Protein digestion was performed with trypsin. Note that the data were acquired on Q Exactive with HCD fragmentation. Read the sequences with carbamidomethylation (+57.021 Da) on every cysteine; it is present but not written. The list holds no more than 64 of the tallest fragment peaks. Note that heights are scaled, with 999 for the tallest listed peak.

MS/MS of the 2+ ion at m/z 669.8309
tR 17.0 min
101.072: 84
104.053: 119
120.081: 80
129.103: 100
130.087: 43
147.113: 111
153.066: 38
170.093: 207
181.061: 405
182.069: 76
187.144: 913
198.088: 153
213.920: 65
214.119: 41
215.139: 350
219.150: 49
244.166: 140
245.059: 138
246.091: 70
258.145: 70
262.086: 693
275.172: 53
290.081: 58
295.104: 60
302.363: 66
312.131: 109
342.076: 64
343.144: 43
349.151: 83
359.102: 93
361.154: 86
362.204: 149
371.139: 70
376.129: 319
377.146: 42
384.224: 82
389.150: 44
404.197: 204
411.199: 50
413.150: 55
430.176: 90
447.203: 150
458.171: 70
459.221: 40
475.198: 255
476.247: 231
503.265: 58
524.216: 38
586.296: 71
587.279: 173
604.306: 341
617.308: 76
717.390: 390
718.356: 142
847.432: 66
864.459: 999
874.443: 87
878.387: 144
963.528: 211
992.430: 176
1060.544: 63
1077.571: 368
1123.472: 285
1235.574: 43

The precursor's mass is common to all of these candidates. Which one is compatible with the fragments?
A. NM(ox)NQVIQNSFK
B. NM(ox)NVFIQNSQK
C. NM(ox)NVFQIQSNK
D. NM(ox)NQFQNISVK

Answer B: NM(ox)NVFIQNSQK.

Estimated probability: 99%
Fragment matches: 147.113 is y1; 275.172 is y2; 362.204 is y3; 476.247 is y4; 604.306 is y5; 717.390 is y6; 864.459 is y7; 963.528 is y8; 1077.571 is y9; 262.086 is b2; 376.129 is b3; 475.198 is b4; 129.103 is y1-H2O; 130.087 is y1-NH3; 258.145 is y2-NH3; 459.221 is y4-NH3; 586.296 is y5-H2O; 587.279 is y5-NH3; 847.432 is y7-NH3; 1060.544 is y9-NH3; 198.088 is b2-CH4SO; 245.059 is b2-NH3; 312.131 is b3-CH4SO; 359.102 is b3-NH3; 411.199 is b4-CH4SO; 458.171 is b4-NH3; 447.203 is a4; 214.119 is internal-NV; 361.154 is internal-M(ox)NV; 101.072 is Imm-Q; 104.053 is Imm-M; 120.081 is Imm-F
Probable second peptide in the scan: TIMNCTNVCPK, 2+, precursor 669.31. Ions: 215.139 is b2; 244.166 is y2; 404.197 is y3; 503.265 is y4; 617.308 is y5; 718.356 is y6; 878.387 is y7; 992.430 is y8; 1123.472 is y9